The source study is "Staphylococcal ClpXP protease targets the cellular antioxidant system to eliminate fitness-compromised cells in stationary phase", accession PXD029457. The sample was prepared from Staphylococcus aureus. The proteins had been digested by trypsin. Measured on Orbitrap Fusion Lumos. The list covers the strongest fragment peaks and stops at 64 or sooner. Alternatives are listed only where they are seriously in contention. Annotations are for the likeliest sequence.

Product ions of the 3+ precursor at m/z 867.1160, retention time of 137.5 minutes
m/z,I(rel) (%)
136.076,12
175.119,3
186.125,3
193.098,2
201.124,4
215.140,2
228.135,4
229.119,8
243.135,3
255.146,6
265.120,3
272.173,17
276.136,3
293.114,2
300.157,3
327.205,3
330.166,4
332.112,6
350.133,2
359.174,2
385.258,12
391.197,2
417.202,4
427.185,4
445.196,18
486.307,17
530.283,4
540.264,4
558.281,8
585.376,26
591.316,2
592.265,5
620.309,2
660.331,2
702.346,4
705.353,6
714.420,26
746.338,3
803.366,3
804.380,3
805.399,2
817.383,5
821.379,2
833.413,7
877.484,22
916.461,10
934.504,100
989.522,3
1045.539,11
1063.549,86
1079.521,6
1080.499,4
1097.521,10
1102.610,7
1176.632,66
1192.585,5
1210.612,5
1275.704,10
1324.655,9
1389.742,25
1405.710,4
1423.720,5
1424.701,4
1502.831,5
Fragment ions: imm. Y at 136.076 | y1 at 175.119 | a2 at 201.124 | internal TL at 215.140 | internal IN at 228.135 | b2 at 229.119 | internal LE at 243.135 | y2-NH3 at 255.146 | internal TY at 265.120 | y2 at 272.173 | internal FQ at 276.136 | internal YE at 293.114 | internal LEG at 300.157 | internal INV at 327.205 | b3 at 330.166 | internal DTD at 332.112 | y3 at 385.258 | a4 at 417.202 | b4-H2O at 427.185 | b4 at 445.196 | y4 at 486.307 | a5 at 530.283 | b5 at 558.281 | y5 at 585.376 | b6 at 705.353 | y6 at 714.420 | b7 at 833.413 | y7 at 877.484 | y8 at 934.504 | y9-H2O at 1045.539 | y9 at 1063.549 | b9-H2O at 1079.521 | b9-NH3 at 1080.499 | b9 at 1097.521 | y10 at 1176.632 | b10-H2O at 1192.585 | b10 at 1210.612 | y11 at 1275.704 | b11 at 1324.655 | y12 at 1389.742 | b12-H2O at 1405.710 | b12 at 1423.720 | y13 at 1502.831
Sequence: IDTDIFQTYINVLEGYEVTLPR
P(correct): 99%
Alternative assignments: none
Elemental formula: C119H183N27O38
Theoretical neutral mass: 2598.3217 Da
Error: +1.7 ppm
Share of listed intensity explained: 89%
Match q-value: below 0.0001